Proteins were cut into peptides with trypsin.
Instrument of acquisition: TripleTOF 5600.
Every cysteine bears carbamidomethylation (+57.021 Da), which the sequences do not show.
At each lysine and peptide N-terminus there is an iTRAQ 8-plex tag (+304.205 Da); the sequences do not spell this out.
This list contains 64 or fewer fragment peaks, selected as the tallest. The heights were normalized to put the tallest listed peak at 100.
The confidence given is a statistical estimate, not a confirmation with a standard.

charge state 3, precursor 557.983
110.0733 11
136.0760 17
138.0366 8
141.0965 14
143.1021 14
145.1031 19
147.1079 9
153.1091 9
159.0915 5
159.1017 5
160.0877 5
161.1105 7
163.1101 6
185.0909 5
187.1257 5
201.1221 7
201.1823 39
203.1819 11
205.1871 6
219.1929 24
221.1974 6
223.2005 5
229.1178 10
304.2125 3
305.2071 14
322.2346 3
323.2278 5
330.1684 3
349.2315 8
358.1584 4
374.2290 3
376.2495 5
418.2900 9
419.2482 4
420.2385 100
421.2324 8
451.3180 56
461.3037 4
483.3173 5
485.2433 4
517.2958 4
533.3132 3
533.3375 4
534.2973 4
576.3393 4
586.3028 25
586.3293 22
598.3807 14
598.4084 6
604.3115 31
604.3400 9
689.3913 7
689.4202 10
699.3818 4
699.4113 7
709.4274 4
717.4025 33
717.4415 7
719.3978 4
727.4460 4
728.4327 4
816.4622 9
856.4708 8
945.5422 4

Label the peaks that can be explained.
ion	m/z
y1	451.32
y2	598.38
y4	856.47
b1	420.24
b2	517.30
b4	717.40
b5	816.46
y3-18	709.43
b3-18	586.30
b4-18	699.41
a3	576.34
internal VEE	358.16

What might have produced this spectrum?
DPSIVEEFK
Estimated probability: 98%

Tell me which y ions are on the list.
y1, y2 and y4.

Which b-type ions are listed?
b1, b2, b4 and b5.